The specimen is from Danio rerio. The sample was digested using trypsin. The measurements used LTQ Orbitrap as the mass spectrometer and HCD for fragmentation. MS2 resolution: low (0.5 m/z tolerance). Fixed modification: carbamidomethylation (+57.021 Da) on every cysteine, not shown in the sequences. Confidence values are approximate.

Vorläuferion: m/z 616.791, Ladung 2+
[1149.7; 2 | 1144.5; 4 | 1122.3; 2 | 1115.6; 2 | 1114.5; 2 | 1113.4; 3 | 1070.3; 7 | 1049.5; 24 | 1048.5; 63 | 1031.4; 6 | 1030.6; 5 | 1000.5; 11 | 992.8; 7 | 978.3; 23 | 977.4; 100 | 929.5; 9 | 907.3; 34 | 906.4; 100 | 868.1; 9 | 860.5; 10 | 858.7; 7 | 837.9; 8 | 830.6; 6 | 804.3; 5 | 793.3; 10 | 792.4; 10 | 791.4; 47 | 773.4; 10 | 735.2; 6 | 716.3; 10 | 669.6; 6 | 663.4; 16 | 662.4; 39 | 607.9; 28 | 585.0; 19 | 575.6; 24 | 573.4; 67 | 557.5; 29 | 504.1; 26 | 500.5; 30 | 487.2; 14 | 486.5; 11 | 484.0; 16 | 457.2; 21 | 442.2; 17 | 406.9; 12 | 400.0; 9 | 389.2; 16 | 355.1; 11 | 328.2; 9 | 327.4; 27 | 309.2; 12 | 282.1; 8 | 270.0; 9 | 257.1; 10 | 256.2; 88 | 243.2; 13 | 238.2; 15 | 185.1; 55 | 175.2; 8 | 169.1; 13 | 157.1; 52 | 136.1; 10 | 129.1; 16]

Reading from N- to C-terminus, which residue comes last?
Residue: threonine (T).

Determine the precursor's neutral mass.
The value is 1231.567 Da, the product of (m/z − 1.00728) and 2.

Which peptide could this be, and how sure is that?
SPAADESADRIT, probability 0.99

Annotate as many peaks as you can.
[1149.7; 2 n/a | 1144.5; 4 n/a | 1122.3; 2 n/a | 1115.6; 2 n/a | 1114.5; 2 b11 isotope | 1113.4; 3 b11 | 1070.3; 7 n/a | 1049.5; 24 y10 isotope | 1048.5; 63 y10 | 1031.4; 6 y10-NH3 | 1030.6; 5 y10-H2O | 1000.5; 11 b10 | 992.8; 7 n/a | 978.3; 23 y9 isotope | 977.4; 100 y9 | 929.5; 9 n/a | 907.3; 34 y8 isotope | 906.4; 100 y8 | 868.1; 9 n/a | 860.5; 10 n/a | 858.7; 7 n/a | 837.9; 8 n/a | 830.6; 6 n/a | 804.3; 5 n/a | 793.3; 10 n/a | 792.4; 10 y7 isotope | 791.4; 47 y7 | 773.4; 10 y7-H2O | 735.2; 6 n/a | 716.3; 10 n/a | 669.6; 6 n/a | 663.4; 16 y6 isotope | 662.4; 39 y6 | 607.9; 28 precursor-H2O²⁺ | 585.0; 19 n/a | 575.6; 24 y5 | 573.4; 67 y11²⁺ | 557.5; 29 b11²⁺ or y5-H2O | 504.1; 26 y4 | 500.5; 30 n/a | 487.2; 14 y4-NH3 | 486.5; 11 n/a | 484.0; 16 n/a | 457.2; 21 n/a | 442.2; 17 b5 | 406.9; 12 n/a | 400.0; 9 n/a | 389.2; 16 y3 | 355.1; 11 n/a | 328.2; 9 n/a | 327.4; 27 b4 | 309.2; 12 b4-H2O | 282.1; 8 n/a | 270.0; 9 n/a | 257.1; 10 n/a | 256.2; 88 b3 | 243.2; 13 n/a | 238.2; 15 b3-H2O | 185.1; 55 b2 | 175.2; 8 n/a | 169.1; 13 n/a | 157.1; 52 a2 | 136.1; 10 n/a | 129.1; 16 n/a]

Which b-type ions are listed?
b2, b3, b4, b5, b10 and b11.

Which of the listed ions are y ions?
y3, y4, y5, y6, y7, y8, y9, y10 and y11.

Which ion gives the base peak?
The m/z 906.4 peak is y8, meaning the last 8 residues (DESADRIT), charge 1+.